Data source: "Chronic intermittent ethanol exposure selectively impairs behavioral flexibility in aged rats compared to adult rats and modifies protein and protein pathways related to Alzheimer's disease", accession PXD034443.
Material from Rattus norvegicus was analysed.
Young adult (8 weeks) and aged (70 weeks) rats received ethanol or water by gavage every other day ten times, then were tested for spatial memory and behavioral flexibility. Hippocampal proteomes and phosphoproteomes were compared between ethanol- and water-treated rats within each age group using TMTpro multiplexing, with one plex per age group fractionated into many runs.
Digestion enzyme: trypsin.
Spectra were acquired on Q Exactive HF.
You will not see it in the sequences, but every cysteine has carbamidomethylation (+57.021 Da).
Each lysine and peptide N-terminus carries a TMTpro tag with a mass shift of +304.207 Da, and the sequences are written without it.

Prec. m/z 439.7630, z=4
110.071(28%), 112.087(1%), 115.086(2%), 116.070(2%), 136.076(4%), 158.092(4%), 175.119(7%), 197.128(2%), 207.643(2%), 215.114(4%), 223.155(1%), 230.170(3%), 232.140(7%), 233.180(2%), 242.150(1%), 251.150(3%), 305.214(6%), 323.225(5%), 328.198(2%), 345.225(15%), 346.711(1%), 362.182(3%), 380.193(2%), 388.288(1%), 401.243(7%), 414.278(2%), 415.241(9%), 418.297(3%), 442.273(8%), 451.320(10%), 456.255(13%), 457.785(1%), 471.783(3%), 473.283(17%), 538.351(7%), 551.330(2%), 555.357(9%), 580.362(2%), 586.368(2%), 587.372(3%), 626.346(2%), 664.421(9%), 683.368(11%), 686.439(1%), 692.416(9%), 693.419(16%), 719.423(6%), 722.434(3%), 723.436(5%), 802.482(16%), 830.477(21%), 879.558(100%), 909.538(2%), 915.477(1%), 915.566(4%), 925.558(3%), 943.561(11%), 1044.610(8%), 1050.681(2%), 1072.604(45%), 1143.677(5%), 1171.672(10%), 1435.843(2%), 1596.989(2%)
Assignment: HLHHLEVLQLGR
P(correct): 0.99
Calculated monoisotopic mass: 1755.0229 Da
Matched intensity: 32%
Bond coverage: 10 of 11
Species: Rattus norvegicus
Assigned peaks: 110.071: imm H; 112.087: imm R-NH3; 158.092: y1-NH3+; 175.119: y1+; 215.114: y2-NH3+; 232.140: y2+; 305.214: intact tag; 328.198: y3-NH3+; 345.225: y3+; 346.711: b3++; 362.182: internal HLE-H2O; 380.193: internal HLE; 414.278: a1+; 415.241: b4++; 442.273: b1+; 456.255: y4-NH3+; 471.783: b5++; 473.283: y4+; 555.357: b2+; 586.368: y5+; 664.421: a3+; 692.416: b3+